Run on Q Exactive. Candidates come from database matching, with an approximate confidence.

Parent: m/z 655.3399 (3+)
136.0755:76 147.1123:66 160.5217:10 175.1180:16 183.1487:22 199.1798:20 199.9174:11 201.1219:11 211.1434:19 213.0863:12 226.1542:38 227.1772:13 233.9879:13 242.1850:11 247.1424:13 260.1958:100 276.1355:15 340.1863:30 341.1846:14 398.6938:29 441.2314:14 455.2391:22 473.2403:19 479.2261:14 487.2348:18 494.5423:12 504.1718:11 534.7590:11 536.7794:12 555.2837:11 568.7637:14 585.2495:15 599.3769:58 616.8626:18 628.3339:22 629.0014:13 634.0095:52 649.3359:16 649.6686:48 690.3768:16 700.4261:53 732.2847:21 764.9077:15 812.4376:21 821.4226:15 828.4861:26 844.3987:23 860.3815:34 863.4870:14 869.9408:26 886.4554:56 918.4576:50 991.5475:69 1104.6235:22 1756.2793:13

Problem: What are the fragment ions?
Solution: Imm-Y (136.08); y1 (147.11); PL-CO internal (183.15); PL internal (211.14); PD internal (213.09); b2 (226.15); y2-H2O (242.19); y2 (260.20); M(ox)K internal (276.14); PLE internal (340.19); b3 (341.18); TPLE internal (441.23); b8++ (487.23); b9++ (568.76); b5 (585.25); y5 (599.38); y10++ (616.86); p-CH4SO+++ (634.01); p-H2O+++ (649.34); p-NH3+++ (649.67); y11++ (690.38); y6 (700.43); b6 (732.28); y7 (828.49); b14-NH3++ (844.40); b7 (860.38); y14++ (869.94); y15-CH4SO++ (886.46); y15++ (918.46); y8 (991.55); y9 (1104.62)

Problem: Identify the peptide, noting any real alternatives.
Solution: KPDEDM(ox)KLYQTPLELK
P(correct): 99%
Other possibilities: none in contention

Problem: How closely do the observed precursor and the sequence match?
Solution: With a calculated m/z of 655.3397, the error comes to +0.3 ppm.

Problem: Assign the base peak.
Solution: The peak at m/z 260.1958 is y2: the last 2 residues (LK), charge 1+.

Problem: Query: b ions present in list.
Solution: b2, b3, b5, b6, b7, b8 and b9.

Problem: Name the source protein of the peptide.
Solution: Nuclear pore complex protein Nup98-Nup96 (NUP98, P52948), residues 1207 to 1222.